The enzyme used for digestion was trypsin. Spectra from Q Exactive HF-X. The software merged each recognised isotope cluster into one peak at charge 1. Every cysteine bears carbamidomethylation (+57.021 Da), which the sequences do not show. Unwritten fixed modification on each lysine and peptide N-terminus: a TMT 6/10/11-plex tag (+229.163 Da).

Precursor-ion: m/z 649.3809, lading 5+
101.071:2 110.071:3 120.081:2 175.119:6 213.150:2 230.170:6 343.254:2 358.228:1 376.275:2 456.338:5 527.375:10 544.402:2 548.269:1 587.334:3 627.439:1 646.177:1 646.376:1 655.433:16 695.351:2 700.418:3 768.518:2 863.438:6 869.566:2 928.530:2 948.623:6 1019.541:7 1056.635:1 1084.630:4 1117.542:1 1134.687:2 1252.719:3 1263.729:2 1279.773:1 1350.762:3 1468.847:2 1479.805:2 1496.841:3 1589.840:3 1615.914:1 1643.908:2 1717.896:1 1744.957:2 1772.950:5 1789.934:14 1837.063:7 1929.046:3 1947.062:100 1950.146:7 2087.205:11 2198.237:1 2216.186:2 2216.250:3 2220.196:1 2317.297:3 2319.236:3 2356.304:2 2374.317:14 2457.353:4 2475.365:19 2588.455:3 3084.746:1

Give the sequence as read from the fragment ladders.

Given a precursor m/z of 649.3809 and a charge of 5+, the neutral mass equals 3241.868 Da.

In the y series, reading runs from the C-terminus and begins at water plus a proton (19.018):
y1 376.275: +357.257 = K(+229.16)
y? 948.623: +572.348 = a gap, not read here
y? 1134.687: +186.064 = a gap consistent with W, or A + D, or E + G
y? 1263.729: +129.042 = E
y? 1350.762: +87.033 = S
y? 1479.805: +129.043 = E
y? 1837.063: +357.258 = K(+229.16)
y? 1950.146: +113.083 = L/I
y? 2087.205: +137.059 = H
y? 2216.250: +129.045 = E
y? 2317.297: +101.047 = T
y? 2374.317: +57.020 = G
y? 2475.365: +101.048 = T
y? 2588.455: +113.090 = L/I
Beyond the last y ion, up to the whole peptide (MH+): 654.42 = a gap, not read here

b ladder (N-terminus first), start = proton (1.007):
b1 343.254: +342.247 = L/I with the terminal +229.16
b2 456.338: +113.084 = L/I
b3 527.375: +71.037 = A
b4 655.433: +128.058 = Q
b5 768.518: +113.085 = L/I
b6 869.566: +101.048 = T

Sequence with mass gaps: LLAQLTGTEHLKESE[186.064 Da][572.348 Da]K. Any L could be I.

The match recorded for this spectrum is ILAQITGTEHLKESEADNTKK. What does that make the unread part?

Gap 186.064 -> AD (186.064)
Gap 572.348 -> NTK(+229.16) (572.349)
Peptide mass: 3241.869 Da (calculated).

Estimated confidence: confident
Annotation: 376.275 -> y1, 948.623 -> y4, 1134.687 -> y6, 1263.729 -> y7, 1350.762 -> y8, 1479.805 -> y9, 1837.063 -> y10, 1950.146 -> y11, 2087.205 -> y12, 2216.250 -> y13, 2317.297 -> y14, 2374.317 -> y15, 2475.365 -> y16, 2588.455 -> y17, 343.254 -> b1, 456.338 -> b2, 527.375 -> b3, 655.433 -> b4, 768.518 -> b5, 869.566 -> b6, 2198.237 -> y13-H2O, 2356.304 -> y15-H2O, 2457.353 -> y16-H2O, 627.439 -> a4, 101.071 -> Imm-Q, 110.071 -> Imm-H, 230.170 -> intact tag